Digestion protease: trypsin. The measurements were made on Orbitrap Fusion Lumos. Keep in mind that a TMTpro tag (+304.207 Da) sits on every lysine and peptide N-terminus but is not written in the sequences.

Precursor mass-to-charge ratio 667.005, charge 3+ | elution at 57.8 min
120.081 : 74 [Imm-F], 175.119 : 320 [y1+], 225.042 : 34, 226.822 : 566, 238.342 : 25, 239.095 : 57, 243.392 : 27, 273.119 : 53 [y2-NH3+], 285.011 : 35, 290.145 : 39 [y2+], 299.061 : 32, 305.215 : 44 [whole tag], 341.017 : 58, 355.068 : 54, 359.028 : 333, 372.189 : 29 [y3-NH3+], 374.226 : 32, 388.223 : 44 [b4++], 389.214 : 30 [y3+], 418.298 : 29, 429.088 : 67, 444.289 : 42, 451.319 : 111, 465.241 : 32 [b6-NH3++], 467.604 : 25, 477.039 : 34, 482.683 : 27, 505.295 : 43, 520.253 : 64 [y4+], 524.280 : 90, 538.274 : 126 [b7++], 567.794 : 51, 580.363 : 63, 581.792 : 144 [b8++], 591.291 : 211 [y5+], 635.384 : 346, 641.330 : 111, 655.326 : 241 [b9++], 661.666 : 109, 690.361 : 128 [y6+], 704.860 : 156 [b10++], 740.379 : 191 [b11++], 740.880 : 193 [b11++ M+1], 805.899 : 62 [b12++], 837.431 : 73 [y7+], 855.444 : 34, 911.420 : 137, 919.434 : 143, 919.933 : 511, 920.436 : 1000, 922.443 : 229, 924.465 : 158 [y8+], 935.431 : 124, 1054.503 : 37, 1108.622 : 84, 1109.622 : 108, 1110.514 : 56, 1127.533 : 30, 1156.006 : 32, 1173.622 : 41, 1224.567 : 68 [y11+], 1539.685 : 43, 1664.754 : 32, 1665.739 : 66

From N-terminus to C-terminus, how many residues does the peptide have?
15 residues long.

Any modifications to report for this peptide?
No.

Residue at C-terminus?
Arginine, symbol R.

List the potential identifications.
1. RANENGESFVAMVDR: 99%

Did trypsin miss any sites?
1, after R1.

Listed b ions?
b4, b7, b8, b9, b10, b11 and b12.